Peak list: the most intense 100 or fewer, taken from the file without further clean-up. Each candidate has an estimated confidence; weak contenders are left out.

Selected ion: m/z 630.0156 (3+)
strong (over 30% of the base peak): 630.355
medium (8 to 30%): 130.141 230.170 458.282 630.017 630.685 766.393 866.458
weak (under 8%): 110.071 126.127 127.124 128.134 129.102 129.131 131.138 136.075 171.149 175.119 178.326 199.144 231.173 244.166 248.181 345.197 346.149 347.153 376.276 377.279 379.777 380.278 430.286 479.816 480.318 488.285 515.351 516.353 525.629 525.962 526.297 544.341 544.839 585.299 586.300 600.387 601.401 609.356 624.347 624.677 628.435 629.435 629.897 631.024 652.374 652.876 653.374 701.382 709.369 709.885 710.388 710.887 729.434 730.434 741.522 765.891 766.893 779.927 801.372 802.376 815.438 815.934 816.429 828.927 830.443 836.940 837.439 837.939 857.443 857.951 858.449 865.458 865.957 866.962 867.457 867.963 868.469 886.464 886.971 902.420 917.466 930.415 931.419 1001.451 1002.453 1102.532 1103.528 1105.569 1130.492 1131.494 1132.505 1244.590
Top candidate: VVDRDSEEAEIIRK(+229.16) (0.99)
Modified residues: a TMT 6/10/11-plex tag on K14 | Formula: C77[13C]4H139N22[15N]O28 | Theoretical neutral mass: 1887.0264 Da | Matched intensity: 34% | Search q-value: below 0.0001 | Protein: Poly [ADP-ribose] polymerase 1 (PARP1, P09874) | Protein positions: 803-816 | Order not fixed by the main ion series: S6-E7, I11-R13
Assignments: 376.28: y1+ +K(+229.16), 379.78: y4++ +IIR, 479.82: y6++ +AE, 544.34: y7++ +E, 652.37: y9++ +SE, 709.89: y10++ +D, 525.63: y11+++ +R, 199.14: b2+ +VV, 585.30: b5+ +DRD, 801.37: b7+ +SE, 930.42: b8+ +E, 1001.45: b9+ +A, 1130.49: b10+ +E, 515.35: y2-NH3+, 741.52: y4-NH3+, 701.38: y10-NH3++, 836.94: y12-NH3++, 886.46: y13-NH3++, 171.15: a2+, 902.42: a8+, 624.35: precursor-NH3+++, 630.02: precursor+++, 230.17: tag ion, 126.13: tag reporter, 127.12: tag reporter, 128.13: tag reporter, 129.13: tag reporter, 130.14: tag reporter, 131.14: tag reporter, 231.17: tag ion M+1, 377.28: y1+ M+1, 380.28: y4++ M+1, 480.32: y6++ M+1, 516.35: y2-NH3+ M+1, 544.84: y7++ M+1, 586.30: b5+ M+1, 624.68: precursor-NH3+++ M+1, 652.88: y9++ M+1, 653.37: y9++ M+2, 710.39: y10++ M+1, 710.89: y10++ M+2, 802.38: b7+ M+1, 931.42: b8+ M+1, 1002.45: b9+ M+1, 1131.49: b10+ M+1, 1132.51: b10+ M+2

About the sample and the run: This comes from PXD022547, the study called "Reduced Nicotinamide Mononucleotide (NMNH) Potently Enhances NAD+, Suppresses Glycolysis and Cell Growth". The sample was sourced from Homo sapiens. Recorded for this sample: material: cultured cells. Protease: trypsin. Instrument: Orbitrap Fusion Lumos, HCD.